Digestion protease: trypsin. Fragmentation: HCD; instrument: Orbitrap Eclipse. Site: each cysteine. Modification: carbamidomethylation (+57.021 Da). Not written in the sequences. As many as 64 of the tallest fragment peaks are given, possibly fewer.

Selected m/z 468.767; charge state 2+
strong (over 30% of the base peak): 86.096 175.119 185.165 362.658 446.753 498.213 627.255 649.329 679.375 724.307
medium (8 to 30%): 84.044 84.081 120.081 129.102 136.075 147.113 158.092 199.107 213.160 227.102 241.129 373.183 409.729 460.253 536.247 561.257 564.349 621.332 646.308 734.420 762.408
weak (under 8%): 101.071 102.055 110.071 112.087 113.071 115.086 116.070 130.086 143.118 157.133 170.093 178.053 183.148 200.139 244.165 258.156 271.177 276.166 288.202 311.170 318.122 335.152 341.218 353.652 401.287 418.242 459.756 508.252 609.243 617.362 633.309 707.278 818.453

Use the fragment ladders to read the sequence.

From precursor m/z 468.767 and charge 2+, the neutral mass comes to 935.519 Da.

Reading the y ions from the C-terminus, with water plus a proton (19.018) as the start:
y1 175.119: +156.101 = R
y2 288.202: +113.083 = L/I
y3 401.287: +113.085 = L/I
y4 564.349: +163.062 = Y
y5 679.375: +115.026 = D
Mass difference, last y ion to MH+: 257.15 = possibly E + K, or R + T (order not shown)

The b-ion series, read from the N-terminus, with a start of 1.007 (one proton):
b2 258.156: +257.149 = possibly E + K, or R + T (order not shown)
b3 373.183: +115.027 = D
b4 536.247: +163.064 = Y
b5 649.329: +113.082 = L/I
b6 762.408: +113.079 = L/I
Remainder from the last b ion to MH+ minus water: 156.11 = R

Result: <257.149>DYLLR, incomplete where a mass is shown. Mass does not tell L from I, so L stands for either.

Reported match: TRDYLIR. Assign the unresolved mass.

257.149 = TR (calculated 257.149)
Total: 935.519 Da calculated, 935.519 Da from the precursor.

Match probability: 0.99
Matched peaks: y1 (175.119); y2 (288.202); y3 (401.287); y4 (564.349); y5 (679.375); y6++ (418.242); b2 (258.156); b3 (373.183); b4 (536.247); b5 (649.329); b6 (762.408); y1-NH3 (158.092); y2-NH3 (271.177); y6-NH3 (818.453); y6-NH3++ (409.729); b2-NH3 (241.129); a4 (508.252); a5 (621.332); a6 (734.420); precursor-H2O++ (459.756); precursor-NH3++ (460.253); imm. L/I (86.096); imm. R-NH3 (112.087); imm. Y (136.075)